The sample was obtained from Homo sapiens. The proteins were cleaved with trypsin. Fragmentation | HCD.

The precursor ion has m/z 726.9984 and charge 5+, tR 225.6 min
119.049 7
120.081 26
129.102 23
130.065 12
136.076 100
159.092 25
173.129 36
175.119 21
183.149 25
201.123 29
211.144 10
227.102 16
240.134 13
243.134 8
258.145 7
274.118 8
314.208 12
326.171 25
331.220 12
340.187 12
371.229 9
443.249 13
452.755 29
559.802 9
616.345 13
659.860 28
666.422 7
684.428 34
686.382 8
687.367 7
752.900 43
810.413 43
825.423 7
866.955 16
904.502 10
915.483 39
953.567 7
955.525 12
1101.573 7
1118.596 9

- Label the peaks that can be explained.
  * 120.081 = imm(F)
* 136.076 = imm(Y)
* 159.092 = imm(W)
* 173.129 = a2
* 175.119 = y1
* 183.149 = IP-CO internal
* 201.123 = b2
* 211.144 = IP internal
* 227.102 = PE internal
* 240.134 = EK-H2O internal
* 243.134 = IE internal
* 258.145 = EK internal
* 274.118 = WS internal
* 314.208 = b3
* 326.171 = PLD internal
* 331.220 = y2
* 340.187 = PEL internal
* 371.229 = IEK internal
* 443.249 = b4
* 452.755 = y7²⁺
* 559.802 = y9²⁺
* 616.345 = y10²⁺
* 659.860 = y11²⁺
* 666.422 = b6-H2O
* 684.428 = b6
* 686.382 = y5-H2O
* 752.900 = y12²⁺
* 810.413 = y13²⁺
* 866.955 = y14²⁺
* 904.502 = y7
* 915.483 = y15²⁺
* 953.567 = b9
* 1101.573 = y9-NH3
* 1118.596 = y9

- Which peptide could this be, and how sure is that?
  SLIEKIPTAKPELFAYPLDWSIVDSILMERR
Certainty: firm

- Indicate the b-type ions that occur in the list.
  b2, b3, b4, b6 and b9.

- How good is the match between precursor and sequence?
  The error is +0.7 ppm relative to the theoretical m/z of 726.9979.

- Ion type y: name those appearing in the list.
  y1, y2, y7, y9, y10, y11, y12, y13, y14 and y15.

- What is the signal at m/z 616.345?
  The m/z 616.345 peak is y10²⁺, meaning the last 10 residues (IVDSILMERR), charge 2+.